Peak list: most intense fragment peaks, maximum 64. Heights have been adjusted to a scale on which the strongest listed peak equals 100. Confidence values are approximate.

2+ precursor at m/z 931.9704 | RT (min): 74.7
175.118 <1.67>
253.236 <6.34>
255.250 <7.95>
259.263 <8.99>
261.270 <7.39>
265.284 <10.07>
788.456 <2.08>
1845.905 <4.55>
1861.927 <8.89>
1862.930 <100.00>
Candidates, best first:
#1 (+304.21)-NTQINNTWGPEER (60%)
Measured neutral mass: 1861.926 Da
Ion assignments: 1862.93 (precursor); 175.12 (y1)

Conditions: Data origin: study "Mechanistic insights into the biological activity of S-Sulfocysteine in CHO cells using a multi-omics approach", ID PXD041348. The specimen is from Cricetulus griseus. The study examines how S-sulfocysteine, a cysteine derivative used in feeds, is taken up and metabolized by antibody-producing CHO-K1 GS cells during a fed-batch process. Cells fed cysteine or S-sulfocysteine were sampled over culture days for metabolomics and TMT-based proteomics. These runs are high-pH fractions of one TMT-multiplexed day-10 proteome sample. Experimental condition: run type: fraction series; strain: CHO-K1 GS; material: cells; extract: tryptic peptides, high pH reversed-phase fraction; fraction: fraction 2. The peptides come from proteins digested with trypsin. The peptides were measured on timsTOF Pro.